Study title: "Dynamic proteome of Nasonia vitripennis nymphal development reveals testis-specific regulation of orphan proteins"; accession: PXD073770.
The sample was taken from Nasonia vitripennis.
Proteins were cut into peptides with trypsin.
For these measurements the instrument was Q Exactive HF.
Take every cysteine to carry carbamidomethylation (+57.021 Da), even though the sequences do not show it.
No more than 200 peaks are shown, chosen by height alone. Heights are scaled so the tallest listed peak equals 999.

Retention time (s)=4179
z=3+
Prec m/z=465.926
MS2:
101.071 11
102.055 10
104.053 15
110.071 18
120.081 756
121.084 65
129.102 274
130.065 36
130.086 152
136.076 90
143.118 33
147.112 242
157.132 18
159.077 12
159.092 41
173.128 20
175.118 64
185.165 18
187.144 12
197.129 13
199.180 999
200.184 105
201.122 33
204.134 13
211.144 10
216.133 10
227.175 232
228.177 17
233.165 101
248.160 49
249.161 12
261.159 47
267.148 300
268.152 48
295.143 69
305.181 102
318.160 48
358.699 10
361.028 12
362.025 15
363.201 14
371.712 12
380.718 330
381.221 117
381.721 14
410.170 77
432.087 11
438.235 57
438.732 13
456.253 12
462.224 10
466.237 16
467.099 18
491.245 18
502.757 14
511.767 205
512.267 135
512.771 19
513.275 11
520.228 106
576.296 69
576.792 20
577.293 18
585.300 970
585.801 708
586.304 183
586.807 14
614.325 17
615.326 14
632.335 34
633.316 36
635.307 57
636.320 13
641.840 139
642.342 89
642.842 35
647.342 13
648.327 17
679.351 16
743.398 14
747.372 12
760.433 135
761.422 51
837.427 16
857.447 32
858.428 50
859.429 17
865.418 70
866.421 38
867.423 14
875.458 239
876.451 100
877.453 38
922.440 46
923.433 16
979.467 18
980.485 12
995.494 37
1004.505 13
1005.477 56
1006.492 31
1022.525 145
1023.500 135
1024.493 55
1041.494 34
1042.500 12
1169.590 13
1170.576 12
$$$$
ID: LIFFDLRGEGTK 0.99
Chemical formula: C65H102N16O18
Monoisotopic mass: 1394.7558 Da
Bond coverage: 10 of 11
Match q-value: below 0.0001
Observed mass: 1394.756 Da
Ions assigned: 199.18 [a2], 585.30 [y10²⁺], 120.08 [immonium F], 585.80 [y10²⁺+i], 380.72 [y7²⁺], 267.15 [int FF-CO], 129.10 [y1-H2O], 147.11 [y1], 875.46 [y8], 227.18 [b2], 511.77 [y9²⁺], 586.30 [y10²⁺+2i], 130.09 [y1-NH3], 1022.53 [y9], 641.84 [y11²⁺], 512.27 [y9²⁺+i], 760.43 [y7], 381.22 [y7²⁺+i], 200.18 [a2+i], 305.18 [y3], 233.17 [int IF-CO], 642.34 [y11²⁺+i], 410.17 [int FFD], 576.30 [y10-H2O²⁺], 295.14 [int FF], 121.08 [immonium F+i], 438.24 [y8²⁺], 858.43 [y8-NH3], 248.16 [y2], 268.15 [int FF-CO+i], 261.16 [int IF], 642.84 [y11²⁺+2i], 857.45 [y8-H2O], 576.79 [y10-H2O²⁺+i], 512.77 [y9²⁺+2i], 491.25 [y5], 577.29 [y10-H2O²⁺+2i], 228.18 [b2+i], 859.43 [y8-NH3+i], 381.72 [y7²⁺+2i], 586.81 [y10²⁺+3i], 502.76 [y9-H2O²⁺], 743.40 [y7-NH3], 647.34 [y6], 1169.59 [y10], 1004.51 [y9-H2O], 371.71 [y7-H2O²⁺], 456.25 [int LRGE], 249.16 [y2+i], 159.08 [int GT], 513.28 [y9²⁺+3i], 102.06 [immonium E]